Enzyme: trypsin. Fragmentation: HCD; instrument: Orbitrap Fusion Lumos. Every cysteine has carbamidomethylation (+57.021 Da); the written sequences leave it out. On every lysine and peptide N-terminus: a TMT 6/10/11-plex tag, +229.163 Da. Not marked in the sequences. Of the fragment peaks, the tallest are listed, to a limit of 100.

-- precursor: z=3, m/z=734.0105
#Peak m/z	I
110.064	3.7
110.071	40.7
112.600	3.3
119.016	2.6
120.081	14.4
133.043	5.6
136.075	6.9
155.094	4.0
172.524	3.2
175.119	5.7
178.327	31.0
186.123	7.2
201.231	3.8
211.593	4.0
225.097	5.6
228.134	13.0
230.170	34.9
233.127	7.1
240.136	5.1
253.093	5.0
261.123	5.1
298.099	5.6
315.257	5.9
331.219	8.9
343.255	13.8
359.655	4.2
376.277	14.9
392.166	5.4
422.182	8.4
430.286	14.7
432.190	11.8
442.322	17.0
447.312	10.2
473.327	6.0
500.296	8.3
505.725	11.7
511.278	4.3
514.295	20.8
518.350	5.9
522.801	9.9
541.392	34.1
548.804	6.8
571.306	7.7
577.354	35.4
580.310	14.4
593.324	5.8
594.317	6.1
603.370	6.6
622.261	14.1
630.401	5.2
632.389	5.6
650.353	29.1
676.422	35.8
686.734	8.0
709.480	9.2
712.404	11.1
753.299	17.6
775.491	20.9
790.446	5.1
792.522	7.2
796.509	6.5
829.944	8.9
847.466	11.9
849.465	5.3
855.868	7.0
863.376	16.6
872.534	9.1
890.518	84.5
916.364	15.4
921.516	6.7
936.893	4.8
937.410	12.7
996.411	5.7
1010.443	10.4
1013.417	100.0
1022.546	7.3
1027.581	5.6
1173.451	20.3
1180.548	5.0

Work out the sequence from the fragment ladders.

From precursor m/z 734.0105 and charge 3+, the neutral mass comes to 2199.010 Da.

y ions, from the C-terminus, starting at water plus a proton (19.018):
y1 175.119: +156.101 = R
y3 422.182: +247.063 = a gap, perhaps C(+57.02) + S
y5 622.261: +200.079 = a gap, perhaps A + E
y6 753.299: +131.038 = M
y7 916.364: +163.065 = Y
y8 1013.417: +97.053 = P
y9 1173.451: +160.034 = C(+57.02)
Between the last y ion and the whole peptide (MH+): 1026.57 = a gap of unknown composition

The b series goes from the N-terminus, and its starting value is a proton (1.007):
b1 331.219: +330.212 = T with the terminal +229.16
b2 430.286: +99.067 = V
b3 577.354: +147.068 = F
b4 676.422: +99.068 = V
b5 775.491: +99.069 = V
b6 890.518: +115.027 = D
b7 1027.581: +137.063 = H

From these steps alone: TVFVVDHCPYM[200.079 Da][247.063 Da]R.

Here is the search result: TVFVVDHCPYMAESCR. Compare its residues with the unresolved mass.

Gap 200.079 -> AE (200.080)
Gap 247.063 -> SC[Carbamidomethyl] (247.063)
The peptide's calculated mass is 2199.011 Da.

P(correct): 99%
Interpreted peaks: y8 at 1013.42, b6 at 890.52, imm(H) at 110.07, b4 at 676.42, b3 at 577.35, whole tag at 230.17, b5 at 775.49, b7 2+ at 514.30, y9 at 1173.45, y6 at 753.30, y7 at 916.36, b2 at 430.29, imm(F) at 120.08, y5 at 622.26, b1 at 331.22, y3 at 422.18, int. PY-CO at 233.13, imm(Y) at 136.08, y1 at 175.12, imm(C(cam)) at 133.04, int. DH-CO at 225.10, b7 at 1027.58, int. HC at 298.10, int. PYM at 392.17, int. PY at 261.12, int. DH at 253.09, y3 2+ at 211.59